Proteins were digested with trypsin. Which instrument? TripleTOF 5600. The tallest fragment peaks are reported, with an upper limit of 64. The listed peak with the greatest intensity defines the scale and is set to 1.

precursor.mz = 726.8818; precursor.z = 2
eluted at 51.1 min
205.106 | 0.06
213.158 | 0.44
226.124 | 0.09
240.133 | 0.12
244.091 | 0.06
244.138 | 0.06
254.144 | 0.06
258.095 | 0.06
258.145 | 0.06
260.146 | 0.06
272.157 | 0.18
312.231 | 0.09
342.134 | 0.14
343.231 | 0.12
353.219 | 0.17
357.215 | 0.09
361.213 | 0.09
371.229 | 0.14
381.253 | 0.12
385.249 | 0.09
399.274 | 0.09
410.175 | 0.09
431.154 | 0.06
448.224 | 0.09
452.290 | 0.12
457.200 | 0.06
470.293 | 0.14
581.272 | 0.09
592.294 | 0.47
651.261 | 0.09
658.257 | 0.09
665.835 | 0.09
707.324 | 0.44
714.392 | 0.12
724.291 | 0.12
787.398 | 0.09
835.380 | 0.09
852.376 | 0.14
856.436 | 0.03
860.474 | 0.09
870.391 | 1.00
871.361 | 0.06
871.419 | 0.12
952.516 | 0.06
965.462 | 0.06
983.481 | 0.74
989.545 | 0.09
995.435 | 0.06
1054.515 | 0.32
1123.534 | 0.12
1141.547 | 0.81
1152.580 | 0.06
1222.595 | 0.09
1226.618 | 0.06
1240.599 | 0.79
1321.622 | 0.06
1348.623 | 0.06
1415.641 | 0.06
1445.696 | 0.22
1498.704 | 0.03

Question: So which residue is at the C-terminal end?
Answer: That is lysine (K).

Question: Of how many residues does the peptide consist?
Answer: It has 14 residues.

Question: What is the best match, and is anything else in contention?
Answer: LVVSAIYDGSSVDK
Probability correct: 99%

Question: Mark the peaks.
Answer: b2 at 213.158; int. VSA at 258.145; b3 at 312.231; int. VVSA at 357.215; y3 at 361.213; int. VSAI at 371.229; b4-H2O at 381.253; b5-H2O at 452.290; b5 at 470.293; y6 at 592.294; y7 at 707.324; y8-H2O at 852.376; y8 at 870.391; y9-H2O at 965.462; y9 at 983.481; y10 at 1054.515; y11-H2O at 1123.534; y11 at 1141.547; y12-H2O at 1222.595; y12 at 1240.599

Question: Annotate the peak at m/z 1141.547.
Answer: m/z 1141.547 is assigned as y11, that is, the last 11 residues (SAIYDGSSVDK), charge 1+.